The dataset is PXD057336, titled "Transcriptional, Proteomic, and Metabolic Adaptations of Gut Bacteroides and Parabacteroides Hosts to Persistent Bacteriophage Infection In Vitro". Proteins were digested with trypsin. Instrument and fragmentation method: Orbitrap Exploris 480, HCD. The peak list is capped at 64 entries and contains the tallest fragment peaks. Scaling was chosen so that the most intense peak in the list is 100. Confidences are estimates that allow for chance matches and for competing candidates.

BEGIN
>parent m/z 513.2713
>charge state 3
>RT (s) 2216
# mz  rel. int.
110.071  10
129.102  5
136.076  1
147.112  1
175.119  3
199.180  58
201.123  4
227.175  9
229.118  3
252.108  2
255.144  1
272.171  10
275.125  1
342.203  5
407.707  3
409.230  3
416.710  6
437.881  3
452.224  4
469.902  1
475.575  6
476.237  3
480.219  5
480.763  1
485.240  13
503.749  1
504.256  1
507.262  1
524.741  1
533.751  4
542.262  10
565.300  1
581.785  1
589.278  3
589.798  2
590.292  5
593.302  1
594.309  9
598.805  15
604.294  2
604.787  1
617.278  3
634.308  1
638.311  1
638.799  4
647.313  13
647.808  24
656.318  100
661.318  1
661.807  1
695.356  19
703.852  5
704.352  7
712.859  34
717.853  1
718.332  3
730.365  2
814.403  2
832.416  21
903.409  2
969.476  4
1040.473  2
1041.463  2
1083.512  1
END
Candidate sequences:
1. LIDLNHHTGQHPR | 0.99
Modified residues: none
Explained intensity: 89%
Bond coverage: 11 of 12
Order not shown by the fragments: G9-Q10
Peak assignments:
* 656.318 = y(11)^2
* 199.180 = a(2)
* 712.859 = y(12)^2
* 647.808 = y(11)-NH3^2
* 832.416 = y(7)
* 695.356 = y(6)
* 598.805 = y(10)^2
* 647.313 = y(11)-H2O^2
* 485.240 = y(8)^2
* 542.262 = y(9)^2
* 110.071 = imm. H
* 272.171 = y(2)
* 594.309 = y(5)
* 227.175 = b(2)
* 704.352 = y(12)-NH3^2
* 475.575 = y(12)^3
* 416.710 = y(7)^2
* 590.292 = y(10)-NH3^2
* 480.219 = int(DLNH)
* 342.203 = b(3)
* 703.852 = y(12)-H2O^2
* 969.476 = y(8)
* 201.123 = int(ID-CO)
* 533.751 = y(9)-NH3^2
* 437.881 = y(11)^3
* 476.237 = y(8)-H2O^2
* 409.230 = y(3)
* 175.119 = y(1)
* 407.707 = y(7)-H2O^2
* 229.118 = int(ID)
* 814.403 = y(7)-H2O
* 252.108 = int(NH)
* 589.798 = y(10)-H2O^2
* 507.262 = parent-H2O^3
* 275.125 = int(HH)
* 255.144 = y(2)-NH3
* 1083.512 = y(9)